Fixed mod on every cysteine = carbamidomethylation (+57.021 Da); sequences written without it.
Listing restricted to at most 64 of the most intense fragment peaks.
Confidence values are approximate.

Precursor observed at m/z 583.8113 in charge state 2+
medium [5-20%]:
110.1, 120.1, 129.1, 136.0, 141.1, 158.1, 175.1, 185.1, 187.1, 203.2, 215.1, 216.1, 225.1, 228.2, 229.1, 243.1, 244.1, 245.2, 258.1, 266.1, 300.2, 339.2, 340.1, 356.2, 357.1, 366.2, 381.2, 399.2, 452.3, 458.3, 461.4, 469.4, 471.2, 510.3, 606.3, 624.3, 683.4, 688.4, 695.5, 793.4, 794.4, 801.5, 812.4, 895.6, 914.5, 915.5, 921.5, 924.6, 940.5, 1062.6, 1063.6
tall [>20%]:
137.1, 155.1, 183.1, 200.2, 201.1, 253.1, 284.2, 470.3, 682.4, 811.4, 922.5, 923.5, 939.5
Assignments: y1 +K(+8) 155.1, y2 +E 284.2, y4 +GE 470.3, y6 +VL 682.4, y7 +E 811.4, y8 +Q 939.5, b2 +NL 228.2, b3 +Q 356.2, y1-H2O 137.1, y2-H2O 266.1, y4-H2O 452.3, y7-H2O 793.4, y7-NH3 794.4, y8-H2O 921.5, y8-NH3 922.5, b3-NH3 339.2, a2 200.2, y4 iso1 471.2, y6 iso1 683.4, y7 iso1 812.4, y8-NH3 iso1 923.5, y8 iso1 940.5
Peptide: NLQEVLGEEK(+8)
Conf.: very high, 99%
Elemental formula: C43[13C]6H83N11[15N]2O19
Monoisotopic mass: 1165.6070 Da
Bonds covered: 6 of 9
Source protein: Tyrosine--tRNA ligase, cytoplasmic (YARS1, P54577)
Residues: 17-26
Taxon: Homo sapiens
Measured neutral mass: 1165.608 Da
Stretches of unproven order: N1-L2, V5-L6, G7-E8

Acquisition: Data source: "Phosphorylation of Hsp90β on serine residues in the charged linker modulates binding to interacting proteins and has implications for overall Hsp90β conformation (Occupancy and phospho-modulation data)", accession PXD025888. Species of origin: Homo sapiens. Measured on Orbitrap Fusion. Fragment m/z values are accurate only to about 0.5.